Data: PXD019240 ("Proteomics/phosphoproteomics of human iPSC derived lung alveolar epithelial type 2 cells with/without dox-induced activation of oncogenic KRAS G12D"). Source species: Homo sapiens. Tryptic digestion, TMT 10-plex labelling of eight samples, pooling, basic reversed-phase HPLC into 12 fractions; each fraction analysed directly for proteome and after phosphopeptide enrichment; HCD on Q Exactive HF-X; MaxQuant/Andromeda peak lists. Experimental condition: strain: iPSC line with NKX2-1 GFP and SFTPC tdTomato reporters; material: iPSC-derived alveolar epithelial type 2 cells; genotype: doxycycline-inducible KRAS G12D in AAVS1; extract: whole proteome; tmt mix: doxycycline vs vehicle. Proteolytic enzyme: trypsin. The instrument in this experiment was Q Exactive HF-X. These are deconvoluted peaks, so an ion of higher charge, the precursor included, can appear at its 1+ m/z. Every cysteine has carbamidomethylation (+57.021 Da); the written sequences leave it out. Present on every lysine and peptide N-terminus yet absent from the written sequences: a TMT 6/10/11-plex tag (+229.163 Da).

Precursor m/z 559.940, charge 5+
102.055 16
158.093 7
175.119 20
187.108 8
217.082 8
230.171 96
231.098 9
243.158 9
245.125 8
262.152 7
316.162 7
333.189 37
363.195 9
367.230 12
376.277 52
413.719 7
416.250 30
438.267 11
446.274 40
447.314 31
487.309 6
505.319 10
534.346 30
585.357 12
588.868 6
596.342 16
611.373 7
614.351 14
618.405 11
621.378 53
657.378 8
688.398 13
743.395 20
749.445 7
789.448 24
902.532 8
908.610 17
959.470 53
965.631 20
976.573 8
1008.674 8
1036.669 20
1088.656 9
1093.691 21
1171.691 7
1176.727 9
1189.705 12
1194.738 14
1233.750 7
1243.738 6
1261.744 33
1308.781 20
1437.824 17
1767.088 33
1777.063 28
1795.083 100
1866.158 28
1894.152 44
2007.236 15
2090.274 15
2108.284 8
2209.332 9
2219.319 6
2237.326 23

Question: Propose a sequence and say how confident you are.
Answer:
- HALKGAGTNEKVLTEIIASR (0.99)

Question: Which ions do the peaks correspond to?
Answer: imm. E = 102.06, y1-NH3+ = 158.09, y1+ = 175.12, whole tag = 230.17, int(TE) = 231.10, y2-NH3+ = 245.13, y2+ = 262.15, y3-NH3+ = 316.16, y3+ = 333.19, b1+ = 367.23, b2+ = 438.27, y4+ = 446.27, int(EK) = 487.31, b8-H2O++ = 588.87, y6+ = 688.40, y7+ = 789.45, y8+ = 902.53, b4+ = 908.61, b5+ = 965.63, a6+ = 1008.67, b6+ = 1036.67, b7+ = 1093.69, b8-H2O+ = 1176.73, b8+ = 1194.74, b9+ = 1308.78, b10+ = 1437.82, a11+ = 1767.09, b11-H2O+ = 1777.06, b11+ = 1795.08, a12+ = 1866.16, b12+ = 1894.15, b13+ = 2007.24, b14-H2O+ = 2090.27, b14+ = 2108.28, a15+ = 2209.33, b15-H2O+ = 2219.32, b15+ = 2237.33

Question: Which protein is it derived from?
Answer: Annexin A5 (ANXA5, P08758), residues 98 to 117.

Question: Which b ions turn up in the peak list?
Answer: b1, b2, b4, b5, b6, b7, b8, b9, b10, b11, b12, b13, b14 and b15.

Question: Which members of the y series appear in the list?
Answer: y1, y2, y3, y4, y6, y7 and y8.